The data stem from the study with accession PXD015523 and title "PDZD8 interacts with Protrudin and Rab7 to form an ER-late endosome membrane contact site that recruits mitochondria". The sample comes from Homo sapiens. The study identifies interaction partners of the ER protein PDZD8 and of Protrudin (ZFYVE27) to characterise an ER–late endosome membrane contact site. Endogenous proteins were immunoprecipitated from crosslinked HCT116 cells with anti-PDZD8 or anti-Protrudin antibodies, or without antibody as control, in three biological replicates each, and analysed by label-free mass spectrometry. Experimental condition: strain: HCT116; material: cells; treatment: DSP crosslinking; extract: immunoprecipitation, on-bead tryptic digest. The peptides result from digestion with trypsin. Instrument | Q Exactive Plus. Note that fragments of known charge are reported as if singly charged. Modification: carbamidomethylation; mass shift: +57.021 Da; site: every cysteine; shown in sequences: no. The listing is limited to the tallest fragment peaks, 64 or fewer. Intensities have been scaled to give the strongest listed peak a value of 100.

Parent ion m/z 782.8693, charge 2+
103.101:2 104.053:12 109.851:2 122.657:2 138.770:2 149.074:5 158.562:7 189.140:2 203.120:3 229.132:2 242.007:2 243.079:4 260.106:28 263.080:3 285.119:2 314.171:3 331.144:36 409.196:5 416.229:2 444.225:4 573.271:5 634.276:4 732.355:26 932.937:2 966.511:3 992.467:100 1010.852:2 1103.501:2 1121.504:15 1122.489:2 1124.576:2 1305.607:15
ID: MQALEPYPANESSK
Probability correct: 90%
Modified residues: none
Formula: C67H105N17O24S
Calculated mass: 1563.7239 Da
Error: +0.1 ppm
Cleavages seen: 5 of 13
Organism: Homo sapiens
Labelled peaks:
  104.05 Imm-M
  243.08 b2-17
  260.11 b2
  314.17 int(ALE)
  331.14 b3
  416.23 a4
  444.23 b4
  573.27 b5
  732.36 y7
  992.47 y9
  1103.50 y10-18
  1121.50 y10
  1305.61 y12